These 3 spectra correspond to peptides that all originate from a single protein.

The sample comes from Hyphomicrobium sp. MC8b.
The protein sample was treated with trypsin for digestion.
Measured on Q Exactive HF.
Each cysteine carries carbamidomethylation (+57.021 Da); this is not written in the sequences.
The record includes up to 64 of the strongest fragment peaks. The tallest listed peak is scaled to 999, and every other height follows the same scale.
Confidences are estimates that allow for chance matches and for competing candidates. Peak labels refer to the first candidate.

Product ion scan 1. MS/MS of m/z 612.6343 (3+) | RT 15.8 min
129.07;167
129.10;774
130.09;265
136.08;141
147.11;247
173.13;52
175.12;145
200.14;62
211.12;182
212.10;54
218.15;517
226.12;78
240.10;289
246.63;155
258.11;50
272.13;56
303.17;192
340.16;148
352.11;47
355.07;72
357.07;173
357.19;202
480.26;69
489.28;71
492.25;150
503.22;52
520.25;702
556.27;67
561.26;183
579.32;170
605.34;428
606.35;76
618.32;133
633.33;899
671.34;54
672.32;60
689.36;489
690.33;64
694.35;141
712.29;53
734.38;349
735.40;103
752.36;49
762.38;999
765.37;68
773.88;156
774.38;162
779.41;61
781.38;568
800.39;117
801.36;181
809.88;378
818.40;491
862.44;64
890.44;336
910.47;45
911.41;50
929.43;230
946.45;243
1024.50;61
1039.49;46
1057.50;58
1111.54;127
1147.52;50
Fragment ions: y1 +K (147.11), y2 +A (218.15), y4 +RD (489.28), y5 +E (618.32), y6 +A (689.36), y7 +E (818.40), y8 +Q (946.45), b3 +ARE (357.19), b4 +Y (520.25), b5 +L (633.33), b6 +E (762.38), b7 +Q (890.44), b9 +QE (1147.52), b12++ +AER (752.36), b13++ +D (809.88), y1-H2O (129.10), y1-NH3 (130.09), y2-H2O (200.14), y6-H2O (671.34), y6-NH3 (672.32), y7-H2O (800.39), y8-NH3 (929.43), y9-NH3 (1057.50), b2-NH3 (211.12), b3-NH3 (340.16), b4-NH3 (503.22), a4 (492.25), a5 (605.34), a6 (734.38), a7 (862.44), internal EQ-H2O (240.10), internal EQ (258.11), internal RD (272.13), Y immonium (136.08)
Putative peptide: AREYLEQQEAERDAK (near certain)
Likely interfering peptide: ISDKSDVAYAR (2+), giving y1 (175.12), y4 (480.26), y5 (579.32), y6 (694.35), y7 (781.38), y9 (1024.50), y10 (1111.54)

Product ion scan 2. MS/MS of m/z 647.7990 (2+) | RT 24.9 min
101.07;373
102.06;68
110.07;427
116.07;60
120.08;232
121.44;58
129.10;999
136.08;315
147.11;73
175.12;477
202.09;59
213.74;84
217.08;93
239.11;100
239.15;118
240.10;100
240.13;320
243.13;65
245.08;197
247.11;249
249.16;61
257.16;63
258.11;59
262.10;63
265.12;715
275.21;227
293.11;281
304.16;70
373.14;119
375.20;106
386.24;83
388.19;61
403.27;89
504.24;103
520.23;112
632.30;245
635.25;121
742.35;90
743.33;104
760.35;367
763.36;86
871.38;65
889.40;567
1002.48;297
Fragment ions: y1 +R (175.12), y2 +E (304.16), y3 +A (375.20), y4 +E (504.24), y5 +Q (632.30), y6 +Q (760.35), y7 +E (889.40), y8 +L (1002.48), b2 +EY (293.11), y6-H2O (742.35), y6-NH3 (743.33), y7-H2O (871.38), b3-H2O (388.19), a1 (102.06), a2 (265.12), internal EQ-H2O (240.10), internal LE (243.13), internal EQ (258.11), Q immonium (101.07), Y immonium (136.08)
Putative peptide: EYLEQQEAER (near certain)

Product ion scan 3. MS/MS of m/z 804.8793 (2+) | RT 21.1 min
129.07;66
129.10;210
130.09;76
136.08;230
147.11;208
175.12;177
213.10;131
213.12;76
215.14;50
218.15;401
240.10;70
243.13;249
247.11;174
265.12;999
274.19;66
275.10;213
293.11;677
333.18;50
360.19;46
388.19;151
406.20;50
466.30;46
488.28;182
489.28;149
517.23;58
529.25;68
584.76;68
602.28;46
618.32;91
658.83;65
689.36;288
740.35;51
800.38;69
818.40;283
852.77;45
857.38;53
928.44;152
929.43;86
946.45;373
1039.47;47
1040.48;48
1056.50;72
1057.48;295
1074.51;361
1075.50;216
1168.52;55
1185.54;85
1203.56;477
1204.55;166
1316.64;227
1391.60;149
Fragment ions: y1 +K (147.11), y2 +A (218.15), y3 +D (333.18), y4 +R (489.28), y5 +E (618.32), y6 +A (689.36), y7 +E (818.40), y8 +Q (946.45), y9 +Q (1074.51), y10 +E (1203.56), y10++ (602.28), y11 +L (1316.64), y11++ (658.83), y12++ +Y (740.35), b2 +EY (293.11), b3 +L (406.20), b11 (1391.60), y1-H2O (129.10), y1-NH3 (130.09), y8-H2O (928.44), y8-NH3 (929.43), y9-H2O (1056.50), y9-NH3 (1057.48), y9-NH3++ (529.25), y10-H2O (1185.54), b2-H2O (275.10), b3-H2O (388.19), b4-H2O (517.23), a2 (265.12), internal LE-CO (215.14), internal LE (243.13), Y immonium (136.08)
Putative peptide: EYLEQQEAERDAK (near certain)

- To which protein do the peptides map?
  Transcription termination/antitermination protein NusA (nusA, N0BCN7, Hyphomicrobium denitrificans).

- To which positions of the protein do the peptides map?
  AREYLEQQEAERDAK (417-431), EYLEQQEAER (419-428), EYLEQQEAERDAK (419-431).

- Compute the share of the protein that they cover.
  The covered part amounts to 15 of 543 residues (3%).